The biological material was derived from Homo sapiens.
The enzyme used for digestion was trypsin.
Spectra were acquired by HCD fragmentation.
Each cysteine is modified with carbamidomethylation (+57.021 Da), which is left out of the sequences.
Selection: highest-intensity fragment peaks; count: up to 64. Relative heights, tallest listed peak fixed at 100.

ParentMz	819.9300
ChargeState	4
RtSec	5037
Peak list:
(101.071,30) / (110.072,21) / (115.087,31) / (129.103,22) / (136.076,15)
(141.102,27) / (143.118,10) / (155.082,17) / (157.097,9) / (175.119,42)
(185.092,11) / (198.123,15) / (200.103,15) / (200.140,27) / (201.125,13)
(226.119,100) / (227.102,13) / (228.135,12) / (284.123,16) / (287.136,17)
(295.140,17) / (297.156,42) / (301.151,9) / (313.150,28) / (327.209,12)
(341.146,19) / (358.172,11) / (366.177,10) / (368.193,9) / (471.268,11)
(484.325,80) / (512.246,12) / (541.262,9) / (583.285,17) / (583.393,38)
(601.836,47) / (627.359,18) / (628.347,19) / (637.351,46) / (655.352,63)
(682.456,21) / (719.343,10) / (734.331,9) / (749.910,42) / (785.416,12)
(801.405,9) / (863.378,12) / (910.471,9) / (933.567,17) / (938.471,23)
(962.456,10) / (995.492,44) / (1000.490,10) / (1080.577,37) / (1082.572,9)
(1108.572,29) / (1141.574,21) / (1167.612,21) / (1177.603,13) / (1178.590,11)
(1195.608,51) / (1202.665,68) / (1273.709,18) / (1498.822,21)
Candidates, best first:
* RVASGPSPGEGISPQSAQAPQAPGDNHVVPVLR at M+1 | 90%
PTMs: none
Theoretical neutral mass: 3274.6807 Da
Matched intensity: 81%
Measured neutral mass: 3275.691 Da (M+1 peak)
Residues whose order the peaks leave open: R1-G5, P6-S7, P8-E10, P14-A19, P20-Q21, P23-D25, N26-H27, P30-L32
Fragment assignments:
ion	m/z
y1+	175.12
y4+	484.33
y5+	583.39
y6+	682.46
y8+	933.57
y11+	1202.67
y11++	601.84
y12+	1273.71
y12++	637.35
y14+	1498.82
y14++	749.91
b5+	471.27
b7+	655.35
b10+	938.47
b11+	995.49
b12+	1108.57
b13+	1195.61
y12-H2O++	628.35
b8-NH3++	368.19
b13-H2O+	1177.60
b13-NH3+	1178.59
a7+	627.36
a10+	910.47
a12+	1080.58
a13+	1167.61
internal GP	155.08
internal PS-CO	157.10
internal PS	185.09
internal PQ-CO	198.12
internal AQ	200.10
internal IS	201.13
internal PQ	226.12
internal PGE	284.12
internal QSA	287.14
internal SPQ-H2O	295.14
internal QAP	297.16
internal SPQ	313.15
internal PGEG	341.15
internal SAQA	358.17
internal PQSAQ	512.25
internal PGEGIS	541.26
internal PQSAQA	583.29
Q immonium	101.07
H immonium	110.07